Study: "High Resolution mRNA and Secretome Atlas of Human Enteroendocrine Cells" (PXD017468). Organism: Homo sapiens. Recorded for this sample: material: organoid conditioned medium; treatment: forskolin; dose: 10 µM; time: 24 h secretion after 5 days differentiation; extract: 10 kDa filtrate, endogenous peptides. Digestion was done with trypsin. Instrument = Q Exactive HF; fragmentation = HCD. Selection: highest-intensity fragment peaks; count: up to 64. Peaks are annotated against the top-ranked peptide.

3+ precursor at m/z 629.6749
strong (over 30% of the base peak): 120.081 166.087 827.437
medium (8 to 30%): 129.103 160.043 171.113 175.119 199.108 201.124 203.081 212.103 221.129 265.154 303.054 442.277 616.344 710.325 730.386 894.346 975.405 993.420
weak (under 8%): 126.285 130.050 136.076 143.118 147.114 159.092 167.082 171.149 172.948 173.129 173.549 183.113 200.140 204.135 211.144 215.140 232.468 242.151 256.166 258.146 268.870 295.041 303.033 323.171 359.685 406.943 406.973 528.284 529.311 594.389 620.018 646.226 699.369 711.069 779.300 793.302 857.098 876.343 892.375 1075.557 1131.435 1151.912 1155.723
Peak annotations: 175.119: y1, 442.277: y4, 529.311: y5, 616.344: y6, 730.386: y7, 827.437: y8, 1075.557: y10, 258.146: b3, 699.369: b7, 120.081: imm F
Possible sequences:
1) SGIQAELLTFPNSSPGLR (99%)
PTMs: none
Formula: C83H135N23O27
Explained intensity: 32%
Bonds covered: 9 of 17
Taxon: Homo sapiens
Residues the ladder does not order: S1-I3, Q4-L7, T9-F10, P15-L17